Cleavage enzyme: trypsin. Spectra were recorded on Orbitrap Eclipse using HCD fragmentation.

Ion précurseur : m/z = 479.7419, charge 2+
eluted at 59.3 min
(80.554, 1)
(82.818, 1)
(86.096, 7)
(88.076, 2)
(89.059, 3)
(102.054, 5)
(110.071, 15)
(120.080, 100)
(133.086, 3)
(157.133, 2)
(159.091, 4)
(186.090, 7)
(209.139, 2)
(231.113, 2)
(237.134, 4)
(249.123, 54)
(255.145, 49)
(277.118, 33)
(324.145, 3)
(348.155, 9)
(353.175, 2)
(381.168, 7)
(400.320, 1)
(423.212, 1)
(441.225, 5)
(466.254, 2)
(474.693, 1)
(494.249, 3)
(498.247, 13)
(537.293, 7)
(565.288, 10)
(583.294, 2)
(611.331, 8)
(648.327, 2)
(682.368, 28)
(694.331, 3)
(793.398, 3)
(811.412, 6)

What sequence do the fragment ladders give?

The precursor at m/z 479.7419 with charge 2+ has a neutral mass of 957.469 Da.

y ions, from the C-terminus, starting at water plus a proton (19.018):
y2 255.145: +236.127 = maybe H + V; order not shown
y3 441.225: +186.080 = W
y4 498.247: +57.022 = G
y5 611.331: +113.084 = L/I
y6 682.368: +71.037 = A
y7 811.412: +129.044 = E
How far from the last y ion to MH+? 147.06 = F

In the b series, reading runs from the N-terminus and begins at a proton (1.007):
b2 277.118: +276.111 = maybe E + F; order not shown
b3 348.155: +71.037 = A

These singly charged ions give only part of the sequence: FEALGW[gap 236.127]. Each L may be isoleucine.

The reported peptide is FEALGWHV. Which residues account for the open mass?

Gap 236.127 -> HV (236.127)
The peptide's calculated mass is 957.471 Da.

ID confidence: secure
Assignments:
120.08 → imm. F
249.12 → a2
255.15 → y2
277.12 → b2
682.37 → y6
110.07 → imm. H
498.25 → y4
348.16 → b3
611.33 → y5
86.10 → imm. L/I
381.17 → internal GWH
811.41 → y7
441.23 → y3
102.05 → imm. E
159.09 → imm. W
237.13 → y2-H2O
793.40 → y7-H2O
494.25 → internal LGWH
324.15 → internal WH
423.21 → y3-H2O